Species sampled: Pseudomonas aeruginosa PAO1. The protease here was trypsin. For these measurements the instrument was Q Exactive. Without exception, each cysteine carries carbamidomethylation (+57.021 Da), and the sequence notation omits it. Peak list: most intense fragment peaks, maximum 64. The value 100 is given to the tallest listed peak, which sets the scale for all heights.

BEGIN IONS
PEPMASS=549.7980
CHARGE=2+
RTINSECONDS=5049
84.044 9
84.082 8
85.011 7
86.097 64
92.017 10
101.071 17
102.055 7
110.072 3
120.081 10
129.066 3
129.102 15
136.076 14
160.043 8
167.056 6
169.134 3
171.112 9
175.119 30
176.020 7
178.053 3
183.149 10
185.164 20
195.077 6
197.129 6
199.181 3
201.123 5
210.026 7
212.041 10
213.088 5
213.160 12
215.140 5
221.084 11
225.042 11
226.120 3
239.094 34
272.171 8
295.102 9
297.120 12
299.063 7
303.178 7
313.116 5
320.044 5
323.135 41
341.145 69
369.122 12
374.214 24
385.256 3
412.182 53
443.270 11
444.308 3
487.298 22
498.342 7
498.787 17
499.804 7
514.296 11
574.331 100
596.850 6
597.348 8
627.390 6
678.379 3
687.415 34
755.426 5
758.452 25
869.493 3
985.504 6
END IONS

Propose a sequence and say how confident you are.
1. (pyro)-QTQALSLAQR (confident)

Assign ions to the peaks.
175.119: y1
303.178: y2
374.214: y3
487.298: y4
574.331: y5
687.415: y6
758.452: y7
213.088: b2
341.145: b3
412.182: b4
195.077: b2-18
323.135: b3-18
84.044: a1
201.123: internal-LS
86.097: immonium L/I
101.071: immonium Q

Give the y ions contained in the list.
y1, y2, y3, y4, y5, y6 and y7.

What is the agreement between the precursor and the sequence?
The calculated m/z equals 549.7987; accordingly, the error equals -1.3 ppm.

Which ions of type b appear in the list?
b2, b3 and b4.

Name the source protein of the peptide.
NAD-specific glutamate dehydrogenase (gdhB, Q9HZE0), residues 1219 to 1228.